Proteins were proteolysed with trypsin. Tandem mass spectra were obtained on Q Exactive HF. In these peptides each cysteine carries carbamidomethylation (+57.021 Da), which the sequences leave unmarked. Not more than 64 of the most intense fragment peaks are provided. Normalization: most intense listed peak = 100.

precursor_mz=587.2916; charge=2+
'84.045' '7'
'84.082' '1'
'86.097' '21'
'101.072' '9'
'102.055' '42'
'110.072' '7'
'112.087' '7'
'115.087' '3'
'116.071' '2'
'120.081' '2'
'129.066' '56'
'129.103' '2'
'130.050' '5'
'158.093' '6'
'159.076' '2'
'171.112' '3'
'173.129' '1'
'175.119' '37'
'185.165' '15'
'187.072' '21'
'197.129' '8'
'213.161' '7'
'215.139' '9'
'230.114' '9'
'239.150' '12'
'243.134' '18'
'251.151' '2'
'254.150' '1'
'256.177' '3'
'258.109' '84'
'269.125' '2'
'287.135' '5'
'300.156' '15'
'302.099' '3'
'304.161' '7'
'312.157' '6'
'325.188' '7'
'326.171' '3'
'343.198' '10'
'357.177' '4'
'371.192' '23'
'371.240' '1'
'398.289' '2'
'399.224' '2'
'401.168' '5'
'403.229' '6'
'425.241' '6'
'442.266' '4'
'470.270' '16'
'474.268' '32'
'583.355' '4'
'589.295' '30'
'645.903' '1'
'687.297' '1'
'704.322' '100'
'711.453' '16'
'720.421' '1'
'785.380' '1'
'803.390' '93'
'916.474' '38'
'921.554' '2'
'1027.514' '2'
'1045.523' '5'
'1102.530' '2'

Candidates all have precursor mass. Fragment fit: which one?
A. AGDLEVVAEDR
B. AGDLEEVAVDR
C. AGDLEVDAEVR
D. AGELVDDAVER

Candidate D: AGELVDDAVER.

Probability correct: 99%
Ion assignments:
704.322: y6
803.390: y7
258.109: b3
129.066: b2
102.055: imm. E
916.474: y8
175.119: y1
474.268: y4
589.295: y5
371.192: b4
187.072: internal GE
86.097: imm. L/I
243.134: internal EL
300.156: internal GEL
185.165: internal LV-CO
343.198: a4
215.139: internal EL-CO
101.072: a2
230.114: a3
112.087: imm. R-NH3
213.161: internal LV
304.161: y2
84.045: imm. E-H2O
403.229: y3
158.093: y1-NH3
401.168: internal VDDA
287.135: y2-NH3
1045.523: y9
302.099: internal DDA
171.112: internal AV
1027.514: y9-H2O
1102.530: y10
159.076: internal GE-CO
399.224: internal GELV
687.297: y6-NH3
785.380: y7-H2O
Probably mixed in: VRVDIHTARPGIVIGR, charge 3, m/z 587.02; its peaks: b2 256.177, b4 470.270, b5 583.355, y7 711.453, b6 720.421